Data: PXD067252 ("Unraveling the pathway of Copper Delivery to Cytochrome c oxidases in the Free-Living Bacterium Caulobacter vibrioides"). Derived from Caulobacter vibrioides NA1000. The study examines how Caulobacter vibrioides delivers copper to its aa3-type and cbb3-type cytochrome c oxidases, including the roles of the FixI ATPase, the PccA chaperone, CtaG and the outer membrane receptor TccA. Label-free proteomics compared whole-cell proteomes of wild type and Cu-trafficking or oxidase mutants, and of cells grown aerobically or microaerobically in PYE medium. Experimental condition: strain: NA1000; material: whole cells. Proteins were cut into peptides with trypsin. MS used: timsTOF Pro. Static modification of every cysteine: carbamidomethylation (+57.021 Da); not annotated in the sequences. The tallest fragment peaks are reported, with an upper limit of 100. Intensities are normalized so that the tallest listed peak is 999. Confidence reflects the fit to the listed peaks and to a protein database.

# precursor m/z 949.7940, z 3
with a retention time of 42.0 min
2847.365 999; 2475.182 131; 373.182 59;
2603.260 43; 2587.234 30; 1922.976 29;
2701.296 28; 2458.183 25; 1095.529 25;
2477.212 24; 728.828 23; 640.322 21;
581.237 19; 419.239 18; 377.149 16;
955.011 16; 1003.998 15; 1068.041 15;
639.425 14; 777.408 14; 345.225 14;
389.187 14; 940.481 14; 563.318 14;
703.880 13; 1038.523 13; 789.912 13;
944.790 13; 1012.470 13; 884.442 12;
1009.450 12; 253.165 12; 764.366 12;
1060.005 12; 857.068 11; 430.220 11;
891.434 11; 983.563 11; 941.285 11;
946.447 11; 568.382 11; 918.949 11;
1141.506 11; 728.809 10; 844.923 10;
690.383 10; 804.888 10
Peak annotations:
| m/z | ion |
|---|---|
| 419.239 | y3+ +IMR |
| 891.434 | y7+ |
| 1038.523 | y8+ +F |
| 1095.529 | y9+ +G |
| 640.322 | y11++ +LA |
| 2475.182 | y22+ |
| 2603.260 | y23+ +Q |
| 373.182 | b3+ +FPQ |
| 1012.470 | b9+ |
| 1141.506 | b10+ +E |
| 844.923 | y15-H2O++ |
| 2458.183 | y22-NH3+ |
| 2847.365 | precursor+ |
Sequence: FPQPEDQGLEEQGLLAGFDKNDIMR, probable, 90%
Modifications: none
Chemical formula: C124H191N33O42S
Theoretical neutral mass: 2846.3545 Da
Error: +2.0 ppm
Explained intensity: 73%
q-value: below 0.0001
Protein match: Flagellar M-ring protein (fliF, Q04954)
Residues: 390-414
Organism: Caulobacter vibrioides